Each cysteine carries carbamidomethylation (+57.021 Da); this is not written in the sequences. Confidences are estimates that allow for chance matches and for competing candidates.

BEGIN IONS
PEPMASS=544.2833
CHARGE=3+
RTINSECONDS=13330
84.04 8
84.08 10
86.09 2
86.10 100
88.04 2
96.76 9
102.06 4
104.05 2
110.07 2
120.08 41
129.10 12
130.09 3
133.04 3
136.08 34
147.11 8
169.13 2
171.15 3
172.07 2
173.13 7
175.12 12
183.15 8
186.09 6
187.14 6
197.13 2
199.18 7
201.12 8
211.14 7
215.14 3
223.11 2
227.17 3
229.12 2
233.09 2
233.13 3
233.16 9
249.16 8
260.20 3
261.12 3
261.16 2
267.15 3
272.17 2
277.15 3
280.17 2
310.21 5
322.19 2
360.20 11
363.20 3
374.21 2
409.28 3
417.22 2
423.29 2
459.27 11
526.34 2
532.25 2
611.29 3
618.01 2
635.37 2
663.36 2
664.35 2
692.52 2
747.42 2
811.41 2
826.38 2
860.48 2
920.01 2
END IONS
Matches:
- IPVLVGNCDGFVANR | 98%
Formula: C71H115N21O21S
Monoisotopic mass: 1629.8297 Da
Precursor error: -1.0 ppm
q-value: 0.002
Source protein: Peroxisomal bifunctional enzyme (TRIADDRAFT_63801, B3RQJ3)
Residues: 439-453
Order taken from the database: I1-P2, V5-D9, G10-F11, A13-N14
Ions assigned:
mz,ion
86.10,Imm-L/I
120.08,Imm-F
175.12,y1
360.20,y3
459.27,y4
183.15,a2
211.14,b2
186.09,AN internal
310.21,b3
133.04,Imm-C(cam)
409.28,PVLV internal
663.36,y6
169.13,PV-CO internal
423.29,b4
88.04,Imm-D
197.13,PV internal
172.07,GN internal

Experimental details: Sampled organism(s): Trichoplax sp. H2. The sample: material: whole animals. The enzyme used for digestion was trypsin. Instrument and fragmentation method: Q Exactive, HCD.